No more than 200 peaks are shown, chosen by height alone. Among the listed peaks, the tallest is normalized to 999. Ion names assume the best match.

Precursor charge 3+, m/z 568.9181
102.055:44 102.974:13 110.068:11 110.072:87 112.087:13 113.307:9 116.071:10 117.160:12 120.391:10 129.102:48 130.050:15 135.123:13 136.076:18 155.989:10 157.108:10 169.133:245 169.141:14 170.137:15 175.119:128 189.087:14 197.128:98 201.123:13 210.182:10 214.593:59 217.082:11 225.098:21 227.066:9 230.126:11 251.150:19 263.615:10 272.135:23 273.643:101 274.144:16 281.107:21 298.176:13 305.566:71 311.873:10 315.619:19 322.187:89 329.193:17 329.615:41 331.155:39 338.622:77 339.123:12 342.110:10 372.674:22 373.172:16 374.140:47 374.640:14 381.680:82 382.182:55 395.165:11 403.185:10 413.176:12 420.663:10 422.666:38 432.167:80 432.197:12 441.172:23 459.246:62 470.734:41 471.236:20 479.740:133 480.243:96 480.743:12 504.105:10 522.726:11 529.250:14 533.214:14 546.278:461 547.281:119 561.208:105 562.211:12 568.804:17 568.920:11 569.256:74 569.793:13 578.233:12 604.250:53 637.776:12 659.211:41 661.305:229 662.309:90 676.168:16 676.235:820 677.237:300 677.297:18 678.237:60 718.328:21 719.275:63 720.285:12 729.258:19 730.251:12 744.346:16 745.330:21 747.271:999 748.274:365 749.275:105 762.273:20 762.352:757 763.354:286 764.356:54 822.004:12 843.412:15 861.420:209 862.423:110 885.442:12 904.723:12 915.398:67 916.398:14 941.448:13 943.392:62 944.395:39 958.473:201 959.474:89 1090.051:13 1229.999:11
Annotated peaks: y1 +R = 175.119, y2 +F = 322.187, y3 +H = 459.246, y3++ = 230.126, y4 +S = 546.278, y4++ = 273.643, y5 +D = 661.305, y5++ = 331.155, y6 +T = 762.352, y6++ = 381.680, y7 +V = 861.420, y8 +P = 958.473, y8++ = 479.740, b2 +RD = 272.135, b3 +C[Carbamidomethyl] = 432.167, b4 +E = 561.208, b4++ = 281.107, b5 +D = 676.235, b5++ = 338.622, b6 +A = 747.271, b6++ = 374.140, b7++ +P = 422.666, b8 +V = 943.392, b9++ +T = 522.726, y1-H2O = 157.108, y4-NH3 = 529.250, y6-H2O = 744.346, y6-NH3 = 745.330, y6-H2O++ = 372.674, y7-H2O = 843.412, y8-NH3 = 941.448, y8-H2O++ = 470.734, b5-NH3 = 659.211, b5-H2O++ = 329.615, b6-H2O = 729.258, b6-NH3 = 730.251, a4 = 533.214, a6 = 719.275, a8 = 915.398, p+++ = 568.920, int(PV-CO) = 169.133, int(TD-CO) = 189.087, int(PV) = 197.128, int(VT) = 201.123, int(TD) = 217.082, int(SH) = 225.098, int(PVT) = 298.176, int(VTDS) = 403.185, int(TDSH) = 441.172, imm(E) = 102.055, imm(H) = 110.072, imm(R-NH3) = 112.087, int(PV-CO) isotope = 170.137, y4++ isotope = 274.144, b5++ isotope = 339.123, y6-H2O++ isotope = 373.172, b6++ isotope = 374.640, y6++ isotope = 382.182, y8-H2O++ isotope = 471.236, y8++ isotope = 480.243, y8++ 2nd isotope = 480.743, y4 isotope = 547.281, b4 isotope = 562.211, y5 isotope = 662.309, b5 isotope = 677.237, b5 2nd isotope = 678.237, b6 isotope = 748.274, b6 2nd isotope = 749.275, y6 isotope = 763.354, y6 2nd isotope = 764.356, y7 isotope = 862.423, a8 isotope = 916.398, b8 isotope = 944.395, y8 isotope = 959.474
First choice: RDC[Carbamidomethyl]EDAPVTDSHFR
Confidence: almost certain
Other candidates: none in contention
Modified residues: carbamidomethylation on C3
Molecular formula: C69H105N23O26S
Calculated mass: 1703.7322 Da
Mass error: +0.2 ppm
Matched intensity: 91%
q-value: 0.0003
Measured neutral mass: 1703.732 Da
Residues the ladder does not order: R1-D2

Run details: Source organism: Mus musculus. The sample: treatment: pulsed SILAC heavy lysine diet. The protease used was trypsin. Fragmented using HCD.